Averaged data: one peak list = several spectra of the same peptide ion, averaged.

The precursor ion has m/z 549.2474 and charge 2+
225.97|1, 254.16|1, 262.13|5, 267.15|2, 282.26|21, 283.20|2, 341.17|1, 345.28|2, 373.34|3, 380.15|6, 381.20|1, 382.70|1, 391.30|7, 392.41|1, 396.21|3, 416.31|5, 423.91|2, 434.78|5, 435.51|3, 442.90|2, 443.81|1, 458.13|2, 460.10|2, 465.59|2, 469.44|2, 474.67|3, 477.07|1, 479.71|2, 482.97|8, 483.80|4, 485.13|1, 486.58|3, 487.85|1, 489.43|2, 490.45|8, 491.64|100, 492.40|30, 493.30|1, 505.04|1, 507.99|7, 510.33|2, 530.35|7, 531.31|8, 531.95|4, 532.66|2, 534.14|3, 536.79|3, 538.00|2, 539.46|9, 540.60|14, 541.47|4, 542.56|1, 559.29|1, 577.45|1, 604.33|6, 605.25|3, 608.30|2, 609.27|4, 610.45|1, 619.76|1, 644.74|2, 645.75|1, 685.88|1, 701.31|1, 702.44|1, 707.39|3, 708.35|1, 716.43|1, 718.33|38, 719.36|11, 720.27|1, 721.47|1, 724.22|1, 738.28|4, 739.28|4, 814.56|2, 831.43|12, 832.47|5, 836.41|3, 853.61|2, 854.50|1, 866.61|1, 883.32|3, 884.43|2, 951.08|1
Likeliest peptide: S[Phospho]VLNNVEDK
Estimated confidence: 99%
Mods: phosphorylation on S1; Molecular formula: C42H73N12O20P; Calculated monoisotopic mass: 1096.4802 Da; Intensity explained: 34%; Bonds covered: 6 of 8
Peak identities: {"y2": 262.13, "y3": 391.30, "y4": 490.45, "y5": 604.33, "y6": 718.33, "y7": 831.43, "y7(2+)": 416.31, "b3": 380.15, "b6": 707.39, "b7": 836.41, "b3-H3PO4": 282.26, "b4-H3PO4": 396.21, "b5-H3PO4": 510.33, "b6-H3PO4": 609.27, "b7-H3PO4": 738.28, "b3 iso1": 381.20, "y3 iso1": 392.41, "y5 iso1": 605.25, "b6-H3PO4 iso1": 610.45, "b6 iso1": 708.35, "y6 iso1": 719.36, "y7 iso1": 832.47}

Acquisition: The material is from Plasmodium falciparum. Fragmentation type: CID. Fragment masses are of low resolution, good to about 0.5 m/z.